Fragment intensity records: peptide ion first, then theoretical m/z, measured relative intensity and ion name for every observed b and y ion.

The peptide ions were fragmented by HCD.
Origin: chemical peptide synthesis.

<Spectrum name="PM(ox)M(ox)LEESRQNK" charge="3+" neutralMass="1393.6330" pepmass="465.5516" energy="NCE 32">
<Mz>147.113 245.095 316.677 381.199 392.131 445.720 502.262 505.215 575.780 624.771 632.347 634.258 649.297 761.390 890.433 1003.517</Mz>
<int>0.54 0.57 1.00 0.25 0.57 0.21 0.41 0.44 0.74 0.19 0.24 0.18 0.50 0.21 0.36 0.24</int>
<label>"y1" "b2" "y5^2+" "y6^2+" "b3" "y7^2+" "y8^2+" "b4" "y9^2+" "b10^2+" "y5" "b5" "y10^2+" "y6" "y7" "y8"</label>
</Spectrum>

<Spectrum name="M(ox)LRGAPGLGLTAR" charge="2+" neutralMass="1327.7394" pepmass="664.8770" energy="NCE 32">
<Mz>175.119 246.156 261.127 347.204 392.737 417.228 435.237 491.779 517.309 534.817 542.303 545.286 591.359 784.468 812.445 855.505 869.466 912.526 982.550 1083.598 1154.635</Mz>
<int>1.00 0.07 0.16 0.08 0.14 0.07 0.12 0.05 0.16 0.08 0.14 0.13 0.26 0.96 0.10 0.15 0.26 0.61 0.13 0.06 0.14</int>
<label>"y1" "y2" "b2" "y3" "y8^2+" "b3" "b9^2+" "b10^2+" "y5" "y11^2+" "b11^2+" "b5" "y12^2+" "y8" "b8" "y9" "b9" "y10" "b10" "b11" "b12"</label>
</Spectrum>

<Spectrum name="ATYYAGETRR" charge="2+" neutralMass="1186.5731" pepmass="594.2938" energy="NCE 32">
<Mz>173.092 175.119 309.670 331.220 336.155 345.188 426.720 432.268 499.219 508.251 558.775 561.310 570.256 618.332 627.277 689.369 756.320 852.432 1013.469 1015.496</Mz>
<int>0.33 0.93 0.07 0.05 0.29 0.15 0.46 0.37 0.17 1.00 0.57 0.06 0.07 0.42 0.02 0.50 0.05 0.28 0.29 0.11</int>
<label>"b2" "y1" "y5^2+" "y2" "b3" "y6^2+" "y7^2+" "y3" "b4" "y8^2+" "y9^2+" "y4" "b5" "y5" "b6" "y6" "b7" "y7" "b9" "y8"</label>
</Spectrum>

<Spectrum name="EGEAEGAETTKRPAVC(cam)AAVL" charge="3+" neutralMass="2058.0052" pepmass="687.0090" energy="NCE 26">
<Mz>132.102 187.071 231.170 302.207 316.114 387.151 516.194 573.215 644.252 714.342 743.906 763.876 772.417 773.295 836.938 843.891 872.457 874.342 879.410 914.928 936.978 964.463 975.390 1259.586</Mz>
<int>0.39 0.03 0.23 0.01 0.05 0.03 0.04 0.01 0.02 0.01 0.01 0.02 0.11 0.01 0.06 0.03 0.11 0.01 0.13 1.00 0.04 0.50 0.01 0.01</int>
<label>"y1" "b2" "y2" "y3" "b3" "b4" "b5" "b6" "b7" "b14^2+" "y14^2+" "b15^2+" "y15^2+" "b8" "y16^2+" "b16^2+" "y17^2+" "b9" "b17^2+" "b18^2+" "y18^2+" "b19^2+" "b10" "b12"</label>
</Spectrum>

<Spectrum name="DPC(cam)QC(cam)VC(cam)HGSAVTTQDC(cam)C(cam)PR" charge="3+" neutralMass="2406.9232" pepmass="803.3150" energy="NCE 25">
<Mz>373.118 519.211 592.233 601.213 636.731 686.266 707.260 736.789 824.835 835.319 851.343 936.366 954.384 1018.414 1037.414 1098.429</Mz>
<int>0.08 0.10 0.11 0.15 0.53 0.77 0.32 0.13 0.12 0.34 0.10 0.53 0.29 0.37 1.00 0.14</int>
<label>"b3" "y8^2+" "y4" "b10^2+" "b11^2+" "b12^2+" "y5" "b13^2+" "y14^2+" "y6" "b15^2+" "y7" "y16^2+" "y17^2+" "y8" "y18^2+"</label>
</Spectrum>

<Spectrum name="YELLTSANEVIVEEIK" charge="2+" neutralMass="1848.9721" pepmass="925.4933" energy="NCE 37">
<Mz>147.113 260.197 293.113 389.239 406.197 518.282 519.281 617.350 730.435 829.503 958.546 1021.484 1072.589 1143.626 1230.658 1331.705 1332.705 1444.789</Mz>
<int>0.05 0.08 1.00 0.04 0.18 0.12 0.02 0.13 0.09 0.04 0.02 0.01 0.03 0.02 0.04 0.05 0.03 0.01</int>
<label>"y1" "y2" "b2" "y3" "b3" "y4" "b4" "y5" "y6" "y7" "y8" "b9" "y9" "y10" "y11" "y12" "b12" "y13"</label>
</Spectrum>

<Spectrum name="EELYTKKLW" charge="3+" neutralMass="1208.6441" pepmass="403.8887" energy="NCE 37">
<Mz>205.097 259.092 287.689 318.181 338.213 419.745 446.276 476.287 574.371 675.419 838.482</Mz>
<int>0.85 0.11 0.03 0.36 0.40 0.62 1.00 0.10 0.69 0.63 0.14</int>
<label>"y1" "b2" "y4^2+" "y2" "y5^2+" "y6^2+" "y3" "y7^2+" "y4" "y5" "y6"</label>
</Spectrum>

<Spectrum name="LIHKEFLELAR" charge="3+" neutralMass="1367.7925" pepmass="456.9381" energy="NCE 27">
<Mz>175.119 180.124 227.175 246.156 301.187 311.190 359.240 364.234 384.724 441.266 488.283 503.290 505.787 562.329 571.819 601.367 621.372 628.362 748.435 768.440 877.478 881.524 1005.573 1010.567</Mz>
<int>0.04 0.01 0.07 0.06 0.02 0.01 0.19 0.04 0.04 0.07 0.32 0.13 0.03 0.01 1.00 0.09 0.03 0.11 0.06 0.04 0.14 0.01 0.07 0.01</int>
<label>"y1" "y3^2+" "b2" "y2" "y5^2+" "b5^2+" "y3" "b3" "b6^2+" "b7^2+" "y4" "y8^2+" "b8^2+" "b9^2+" "y9^2+" "y5" "b5" "y10^2+" "y6" "b6" "y7" "b7" "y8" "b8"</label>
</Spectrum>

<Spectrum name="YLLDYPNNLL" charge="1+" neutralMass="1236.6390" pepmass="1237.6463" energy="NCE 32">
<Mz>245.186 277.155 359.229 390.239 473.272 505.266 570.325 668.329 733.388 765.382 879.425 993.468 1106.552</Mz>
<int>0.01 0.27 0.04 0.05 0.03 0.28 1.00 0.08 0.20 0.02 0.02 0.05 0.05</int>
<label>"y2" "b2" "y3" "b3" "y4" "b4" "y5" "b5" "y6" "b6" "b7" "b8" "b9"</label>
</Spectrum>

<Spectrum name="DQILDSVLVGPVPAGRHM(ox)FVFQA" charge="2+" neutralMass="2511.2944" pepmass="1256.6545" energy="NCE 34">
<Mz>218.114 244.093 357.177 365.182 470.261 585.288 611.319 638.816 672.320 765.388 771.388 814.922 871.464 877.981 884.472 895.413 951.499 964.514 983.541 1025.033 1040.562 1074.567 1108.536 1212.131 1276.625 1472.747 1529.768 1628.837</Mz>
<int>0.03 1.00 0.81 0.04 0.31 0.22 0.02 0.02 0.25 0.06 0.31 0.03 0.04 0.03 0.28 0.02 0.04 0.05 0.07 0.03 0.03 0.06 0.03 0.03 0.18 0.08 0.12 0.04</int>
<label>"y2" "b2" "b3" "y3" "b4" "b5" "y5" "y11^2+" "b6" "y14^2+" "b7" "y15^2+" "y16^2+" "b17^2+" "b8" "y7" "b18^2+" "y18^2+" "b9" "b19^2+" "b10" "b20^2+" "y9" "b22^2+" "y11" "y13" "y14" "y15"</label>
</Spectrum>

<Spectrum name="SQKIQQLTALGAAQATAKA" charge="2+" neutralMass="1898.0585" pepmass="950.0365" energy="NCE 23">
<Mz>216.098 218.150 289.187 344.193 390.235 457.277 461.272 585.336 589.330 660.367 713.394 731.405 755.423 788.426 805.947 826.478 841.465 842.491 901.510 905.513 972.547 998.563 1073.595 1111.647 1168.668 1186.679 1239.706 1310.743 1314.738 1442.796 1509.838 1555.880 1610.886 1681.923</Mz>
<int>0.23 0.27 0.13 0.28 0.24 0.79 0.28 0.32 0.16 0.30 0.27 0.19 0.10 1.00 0.08 0.51 0.21 0.72 0.51 0.47 0.51 0.39 0.82 0.80 0.16 0.39 0.20 0.11 0.37 0.50 0.11 0.26 0.08 0.10</int>
<label>"b2" "y2" "y3" "b3" "y4" "b4" "y5" "b5" "y6" "y7" "b6" "y8" "b15^2+" "y9" "b16^2+" "b7" "b17^2+" "y17^2+" "y10" "b18^2+" "y11" "b9" "y12" "b10" "b11" "y13" "b12" "b13" "y14" "y15" "b15" "y16" "b16" "b17"</label>
</Spectrum>

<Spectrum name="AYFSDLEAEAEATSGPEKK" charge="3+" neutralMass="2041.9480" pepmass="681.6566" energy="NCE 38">
<Mz>147.113 235.108 275.208 409.224 501.303 558.325 645.357 746.404 787.881 817.441 946.484 1017.521 1146.564 1217.601 1346.643</Mz>
<int>0.85 1.00 0.27 0.09 0.31 0.46 0.51 0.52 0.10 0.54 0.31 0.56 0.42 0.45 0.32</int>
<label>"y1" "b2" "y2" "y8^2+" "y4" "y5" "y6" "y7" "y15^2+" "y8" "y9" "y10" "y11" "y12" "y13"</label>
</Spectrum>

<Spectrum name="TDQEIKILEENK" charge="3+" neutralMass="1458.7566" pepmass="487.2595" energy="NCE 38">
<Mz>147.113 217.082 261.156 316.666 345.140 390.198 437.256 474.183 493.798 519.241 587.267 622.348 632.325 679.862 745.409 828.446 873.504 986.588 1115.631</Mz>
<int>0.64 0.47 0.94 0.01 0.23 0.33 0.19 0.29 0.05 0.62 0.08 0.04 1.00 0.09 0.69 0.07 0.44 0.17 0.07</int>
<label>"y1" "b2" "y2" "y5^2+" "b3" "y3" "y7^2+" "b4" "y8^2+" "y4" "b5" "y10^2+" "y5" "y11^2+" "y6" "b7" "y7" "y8" "y9"</label>
</Spectrum>